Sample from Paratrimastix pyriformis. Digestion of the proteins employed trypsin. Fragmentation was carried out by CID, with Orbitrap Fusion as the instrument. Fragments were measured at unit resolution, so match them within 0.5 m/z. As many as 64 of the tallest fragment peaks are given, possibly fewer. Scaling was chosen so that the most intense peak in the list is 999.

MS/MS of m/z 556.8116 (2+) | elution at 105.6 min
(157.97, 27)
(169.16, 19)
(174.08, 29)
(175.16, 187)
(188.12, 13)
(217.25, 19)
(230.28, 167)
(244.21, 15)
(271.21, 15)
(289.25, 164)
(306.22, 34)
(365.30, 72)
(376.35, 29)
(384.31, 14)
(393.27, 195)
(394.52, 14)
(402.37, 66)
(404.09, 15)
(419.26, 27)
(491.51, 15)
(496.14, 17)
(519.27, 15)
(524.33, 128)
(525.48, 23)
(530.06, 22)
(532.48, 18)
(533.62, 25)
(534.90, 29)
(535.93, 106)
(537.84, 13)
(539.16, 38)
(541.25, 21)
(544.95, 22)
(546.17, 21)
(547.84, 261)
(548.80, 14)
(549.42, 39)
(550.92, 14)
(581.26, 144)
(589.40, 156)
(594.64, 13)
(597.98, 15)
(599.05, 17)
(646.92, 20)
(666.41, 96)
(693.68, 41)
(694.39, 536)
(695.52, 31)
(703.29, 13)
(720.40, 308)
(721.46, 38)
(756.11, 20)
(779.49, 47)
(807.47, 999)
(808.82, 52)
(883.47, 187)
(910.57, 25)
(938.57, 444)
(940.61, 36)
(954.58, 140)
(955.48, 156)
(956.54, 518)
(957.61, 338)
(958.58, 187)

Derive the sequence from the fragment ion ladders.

Given a precursor m/z of 556.8116 and a charge of 2+, the neutral mass equals 1111.609 Da.

y series from the C-terminal end, starting value H2O + H+ (19.018):
y1 175.16: +156.14 = R
y2 306.22: +131.06 = M
y3 419.26: +113.04 = L/I
y5 589.40: +170.14 = a gap consistent with A + V, or G + L/I
y6 720.40: +131.00 = M
From the last y ion to the whole peptide (MH+): 392.22 = Y with the terminal +229.16

The b ions, taken from the N-terminus, build up from a proton (1.007):
b1 393.27: +392.26 = Y with the terminal +229.16
b2 524.33: +131.06 = M
b3 581.26: +56.93 = G
b4 694.39: +113.13 = L/I
b5 807.47: +113.08 = L/I
b6 938.57: +131.10 = M
MH+ - H2O - last b ion: 156.04 = R

The spectrum matches [TMT6plex]-YMGLLMR, whose calculated mass is 1111.608 Da. The masses do not tell L from I, so that choice is not read from the ladders.

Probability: 99%
Ion assignments:
807.47	b5
694.39	b4
938.57	b6
720.40	y6
547.84	precursor-H2O++
393.27	b1
175.16	y1
289.25	y2-NH3
589.40	y5
581.26	b3
524.33	b2
666.41	a4
365.30	a1
779.49	a5
721.46	y6 iso1
306.22	y2
695.52	b4 iso1
419.26	y3
910.57	a6
525.48	b2 iso1